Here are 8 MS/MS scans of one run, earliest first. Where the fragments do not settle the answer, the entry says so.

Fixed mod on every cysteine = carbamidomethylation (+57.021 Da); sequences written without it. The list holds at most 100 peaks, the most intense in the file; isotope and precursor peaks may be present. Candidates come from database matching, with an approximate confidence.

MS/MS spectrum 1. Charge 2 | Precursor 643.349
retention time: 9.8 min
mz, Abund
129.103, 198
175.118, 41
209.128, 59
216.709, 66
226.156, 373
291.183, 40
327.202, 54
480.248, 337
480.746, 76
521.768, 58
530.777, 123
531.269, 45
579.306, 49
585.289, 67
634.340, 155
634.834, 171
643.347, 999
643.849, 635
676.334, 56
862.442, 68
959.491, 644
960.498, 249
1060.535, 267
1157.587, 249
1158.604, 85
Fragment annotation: -
Candidate sequences: unknown

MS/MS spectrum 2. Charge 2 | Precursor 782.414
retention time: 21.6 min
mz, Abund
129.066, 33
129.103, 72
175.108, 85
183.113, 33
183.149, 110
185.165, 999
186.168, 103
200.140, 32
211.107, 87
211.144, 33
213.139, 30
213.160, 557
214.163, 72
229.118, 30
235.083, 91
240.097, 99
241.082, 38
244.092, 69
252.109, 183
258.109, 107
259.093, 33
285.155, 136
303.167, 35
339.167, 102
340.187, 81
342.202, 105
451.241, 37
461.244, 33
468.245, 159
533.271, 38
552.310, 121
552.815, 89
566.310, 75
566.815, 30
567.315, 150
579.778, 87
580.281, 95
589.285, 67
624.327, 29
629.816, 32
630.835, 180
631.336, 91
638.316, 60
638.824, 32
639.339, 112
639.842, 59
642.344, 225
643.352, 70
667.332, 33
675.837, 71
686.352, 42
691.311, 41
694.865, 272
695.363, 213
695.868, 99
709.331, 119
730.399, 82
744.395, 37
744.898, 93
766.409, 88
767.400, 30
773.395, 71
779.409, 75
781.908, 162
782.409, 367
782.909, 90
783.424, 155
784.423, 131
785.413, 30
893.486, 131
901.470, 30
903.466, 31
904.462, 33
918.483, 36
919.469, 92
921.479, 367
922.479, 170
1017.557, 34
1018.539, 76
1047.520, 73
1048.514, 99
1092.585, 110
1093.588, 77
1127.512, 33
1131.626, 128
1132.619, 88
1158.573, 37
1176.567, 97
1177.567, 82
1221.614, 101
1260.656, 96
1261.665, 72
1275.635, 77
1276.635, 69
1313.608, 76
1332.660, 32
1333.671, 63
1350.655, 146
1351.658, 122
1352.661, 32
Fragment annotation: -
Candidate sequences: unknown

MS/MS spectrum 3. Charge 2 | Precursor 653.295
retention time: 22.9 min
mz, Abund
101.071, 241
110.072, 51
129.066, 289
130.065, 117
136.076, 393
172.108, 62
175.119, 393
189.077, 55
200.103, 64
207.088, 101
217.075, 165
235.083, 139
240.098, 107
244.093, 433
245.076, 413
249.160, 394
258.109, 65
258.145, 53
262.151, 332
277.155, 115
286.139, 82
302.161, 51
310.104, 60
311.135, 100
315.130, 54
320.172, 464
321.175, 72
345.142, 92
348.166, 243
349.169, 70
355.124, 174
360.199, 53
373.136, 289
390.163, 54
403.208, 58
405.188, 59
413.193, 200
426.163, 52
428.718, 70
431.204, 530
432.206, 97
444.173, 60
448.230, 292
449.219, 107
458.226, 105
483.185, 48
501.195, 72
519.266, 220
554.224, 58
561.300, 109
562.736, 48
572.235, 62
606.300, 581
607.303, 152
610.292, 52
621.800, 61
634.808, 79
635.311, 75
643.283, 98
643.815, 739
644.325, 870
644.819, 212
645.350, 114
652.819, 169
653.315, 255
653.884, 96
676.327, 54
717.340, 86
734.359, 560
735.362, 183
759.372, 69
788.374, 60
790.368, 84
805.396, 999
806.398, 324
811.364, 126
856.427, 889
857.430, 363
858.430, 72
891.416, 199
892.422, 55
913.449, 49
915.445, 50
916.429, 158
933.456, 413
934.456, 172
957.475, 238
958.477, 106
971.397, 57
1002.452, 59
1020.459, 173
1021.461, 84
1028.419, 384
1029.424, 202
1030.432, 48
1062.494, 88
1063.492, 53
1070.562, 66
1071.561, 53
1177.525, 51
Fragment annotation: 175.12 y1 +R, 561.30 y5, 676.33 y6 +D, 790.37 y7 +N, 891.42 y8 +T, 1020.46 y9 +E, 286.14 b3 +DGI, 1002.45 y9-H2O, 258.15 a3, 892.42 y8 iso1, 1021.46 y9 iso1
Candidate sequences:
1. DGIETNDGETVR	very likely

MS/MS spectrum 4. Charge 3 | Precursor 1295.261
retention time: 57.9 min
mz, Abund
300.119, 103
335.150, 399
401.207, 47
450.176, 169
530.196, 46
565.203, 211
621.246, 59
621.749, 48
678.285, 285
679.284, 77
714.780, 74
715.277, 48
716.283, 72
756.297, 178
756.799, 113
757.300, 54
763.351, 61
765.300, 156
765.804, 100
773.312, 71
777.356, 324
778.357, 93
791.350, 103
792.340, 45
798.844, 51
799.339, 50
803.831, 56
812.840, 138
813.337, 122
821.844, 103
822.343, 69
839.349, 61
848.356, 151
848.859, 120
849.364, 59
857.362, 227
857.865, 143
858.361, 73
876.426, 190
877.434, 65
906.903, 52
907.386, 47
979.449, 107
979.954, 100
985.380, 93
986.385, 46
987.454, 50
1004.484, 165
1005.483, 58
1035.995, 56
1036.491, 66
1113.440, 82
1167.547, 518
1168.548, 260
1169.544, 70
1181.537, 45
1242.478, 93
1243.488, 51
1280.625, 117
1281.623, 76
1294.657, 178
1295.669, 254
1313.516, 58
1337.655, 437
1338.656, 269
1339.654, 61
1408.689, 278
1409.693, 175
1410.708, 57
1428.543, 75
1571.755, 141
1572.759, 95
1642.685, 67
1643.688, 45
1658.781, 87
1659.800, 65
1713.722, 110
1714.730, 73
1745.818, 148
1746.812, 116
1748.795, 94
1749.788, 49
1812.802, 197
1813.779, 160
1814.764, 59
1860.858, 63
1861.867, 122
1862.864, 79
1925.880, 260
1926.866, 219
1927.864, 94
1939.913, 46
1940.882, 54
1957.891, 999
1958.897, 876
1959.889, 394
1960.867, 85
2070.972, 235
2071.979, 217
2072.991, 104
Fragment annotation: -
Candidate sequences: no peptide assigned

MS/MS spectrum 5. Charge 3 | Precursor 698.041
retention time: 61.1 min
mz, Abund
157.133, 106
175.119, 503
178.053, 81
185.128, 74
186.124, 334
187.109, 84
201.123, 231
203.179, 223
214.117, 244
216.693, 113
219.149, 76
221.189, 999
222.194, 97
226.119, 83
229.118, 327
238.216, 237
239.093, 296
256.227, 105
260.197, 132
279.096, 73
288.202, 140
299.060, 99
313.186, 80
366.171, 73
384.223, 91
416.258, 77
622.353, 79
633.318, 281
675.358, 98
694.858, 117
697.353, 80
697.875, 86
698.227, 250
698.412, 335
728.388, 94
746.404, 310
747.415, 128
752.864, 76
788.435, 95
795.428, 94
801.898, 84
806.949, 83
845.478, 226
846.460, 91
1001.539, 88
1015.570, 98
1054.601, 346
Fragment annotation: -
Candidate sequences: not identified

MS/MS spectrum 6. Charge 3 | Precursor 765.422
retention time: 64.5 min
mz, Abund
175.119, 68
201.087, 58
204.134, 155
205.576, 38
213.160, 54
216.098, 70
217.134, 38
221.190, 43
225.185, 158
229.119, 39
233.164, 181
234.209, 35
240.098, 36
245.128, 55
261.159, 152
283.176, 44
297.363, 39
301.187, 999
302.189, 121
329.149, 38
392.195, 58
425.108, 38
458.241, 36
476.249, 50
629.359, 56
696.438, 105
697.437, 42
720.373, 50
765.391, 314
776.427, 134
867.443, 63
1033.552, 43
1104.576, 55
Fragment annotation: -
Candidate sequences: no peptide assigned

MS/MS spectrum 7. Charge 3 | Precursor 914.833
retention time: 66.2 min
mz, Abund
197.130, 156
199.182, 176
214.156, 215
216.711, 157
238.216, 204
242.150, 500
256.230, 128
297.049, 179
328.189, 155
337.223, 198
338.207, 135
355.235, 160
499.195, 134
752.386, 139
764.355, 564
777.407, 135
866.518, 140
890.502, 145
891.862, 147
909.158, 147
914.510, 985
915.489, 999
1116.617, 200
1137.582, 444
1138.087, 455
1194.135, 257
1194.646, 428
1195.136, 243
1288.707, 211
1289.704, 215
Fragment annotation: -
Candidate sequences: unassigned

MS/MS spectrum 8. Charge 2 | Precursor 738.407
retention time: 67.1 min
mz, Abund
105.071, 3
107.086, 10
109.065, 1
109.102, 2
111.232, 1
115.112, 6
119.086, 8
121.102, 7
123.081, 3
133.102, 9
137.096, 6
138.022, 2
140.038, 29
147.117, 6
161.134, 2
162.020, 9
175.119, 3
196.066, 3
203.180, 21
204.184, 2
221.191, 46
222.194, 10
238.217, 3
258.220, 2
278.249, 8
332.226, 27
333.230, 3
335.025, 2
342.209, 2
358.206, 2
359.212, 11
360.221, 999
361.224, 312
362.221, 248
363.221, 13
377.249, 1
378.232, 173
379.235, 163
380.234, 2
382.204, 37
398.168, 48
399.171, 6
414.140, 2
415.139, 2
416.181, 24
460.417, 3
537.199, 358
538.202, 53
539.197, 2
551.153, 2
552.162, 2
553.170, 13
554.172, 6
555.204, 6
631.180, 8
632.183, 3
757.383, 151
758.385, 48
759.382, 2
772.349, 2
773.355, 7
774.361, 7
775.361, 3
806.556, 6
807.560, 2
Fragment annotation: -
Candidate sequences: not identified

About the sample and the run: organism=Frankia alni ACN14a. The sample: strain: ACN14a. Digestion enzyme: trypsin. MS used: Q Exactive.